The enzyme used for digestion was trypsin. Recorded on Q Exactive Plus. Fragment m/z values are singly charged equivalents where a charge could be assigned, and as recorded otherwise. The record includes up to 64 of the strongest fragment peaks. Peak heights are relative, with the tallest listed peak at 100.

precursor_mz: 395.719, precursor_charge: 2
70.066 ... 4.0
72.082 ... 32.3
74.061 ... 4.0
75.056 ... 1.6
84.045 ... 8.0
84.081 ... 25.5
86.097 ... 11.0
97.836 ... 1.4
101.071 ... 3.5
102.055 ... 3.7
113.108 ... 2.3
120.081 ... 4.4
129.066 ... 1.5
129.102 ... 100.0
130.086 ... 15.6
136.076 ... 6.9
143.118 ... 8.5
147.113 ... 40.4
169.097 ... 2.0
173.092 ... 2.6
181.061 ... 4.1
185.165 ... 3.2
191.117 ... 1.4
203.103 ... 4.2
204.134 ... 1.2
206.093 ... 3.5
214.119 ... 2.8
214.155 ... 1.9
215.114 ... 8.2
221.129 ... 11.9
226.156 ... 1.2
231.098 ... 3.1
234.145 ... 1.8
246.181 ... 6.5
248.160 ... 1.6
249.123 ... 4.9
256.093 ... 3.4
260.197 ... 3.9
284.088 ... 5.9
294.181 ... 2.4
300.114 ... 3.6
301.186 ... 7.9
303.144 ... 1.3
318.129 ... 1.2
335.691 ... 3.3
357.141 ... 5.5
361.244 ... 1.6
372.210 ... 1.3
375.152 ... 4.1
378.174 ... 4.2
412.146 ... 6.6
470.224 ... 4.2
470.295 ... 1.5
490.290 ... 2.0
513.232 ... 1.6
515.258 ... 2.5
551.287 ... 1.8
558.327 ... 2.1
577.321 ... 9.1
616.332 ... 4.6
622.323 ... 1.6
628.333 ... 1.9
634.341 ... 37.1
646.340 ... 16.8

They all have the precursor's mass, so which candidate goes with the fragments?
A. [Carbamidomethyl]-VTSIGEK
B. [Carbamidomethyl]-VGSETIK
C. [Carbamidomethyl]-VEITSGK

Best fit: B
How many b and y ions does each candidate match? 2 for A, 7 for B and 3 for C.

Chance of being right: 85%
Ions assigned: 72.08 is Imm-V | 74.06 is Imm-T | 84.05 is Imm-E-H2O | 84.08 is Imm-K-NH3 | 86.10 is Imm-L/I | 102.06 is Imm-E | 129.10 is a1 | 130.09 is y1-NH3 | 147.11 is y1 | 203.10 is int ET-CO | 214.12 is b2 | 231.10 is int ET | 260.20 is y2 | 318.13 is int SET | 361.24 is y3 | 375.15 is int GSET | 490.29 is y4 | 513.23 is b5-H2O | 577.32 is y5 | 616.33 is y6-H2O | 634.34 is y6